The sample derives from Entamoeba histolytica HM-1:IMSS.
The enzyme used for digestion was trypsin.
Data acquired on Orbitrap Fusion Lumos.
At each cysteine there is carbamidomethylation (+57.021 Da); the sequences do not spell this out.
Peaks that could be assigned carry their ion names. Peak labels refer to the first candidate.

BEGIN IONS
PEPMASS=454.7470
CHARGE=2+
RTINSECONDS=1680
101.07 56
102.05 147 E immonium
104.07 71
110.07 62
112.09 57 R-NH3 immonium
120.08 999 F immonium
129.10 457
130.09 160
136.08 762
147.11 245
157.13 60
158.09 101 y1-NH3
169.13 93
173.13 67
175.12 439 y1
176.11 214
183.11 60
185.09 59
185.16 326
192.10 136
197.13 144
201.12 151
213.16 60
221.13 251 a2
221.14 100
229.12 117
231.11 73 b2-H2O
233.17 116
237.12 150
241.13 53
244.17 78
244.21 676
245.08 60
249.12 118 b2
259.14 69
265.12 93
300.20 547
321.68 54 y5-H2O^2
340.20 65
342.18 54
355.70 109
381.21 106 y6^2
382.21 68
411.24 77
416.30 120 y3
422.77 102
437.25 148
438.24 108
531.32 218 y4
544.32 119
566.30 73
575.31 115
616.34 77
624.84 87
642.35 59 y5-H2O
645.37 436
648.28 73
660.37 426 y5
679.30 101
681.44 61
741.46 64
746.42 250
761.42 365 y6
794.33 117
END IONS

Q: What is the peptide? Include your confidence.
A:
1) FTEDIKR	0.98

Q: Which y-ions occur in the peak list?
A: y1, y3, y4, y5 and y6.

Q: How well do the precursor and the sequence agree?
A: The computed m/z is 454.7454; the error is therefore +3.4 ppm.

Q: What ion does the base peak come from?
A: m/z 120.08, ion F immonium, the immonium ion of phenylalanine.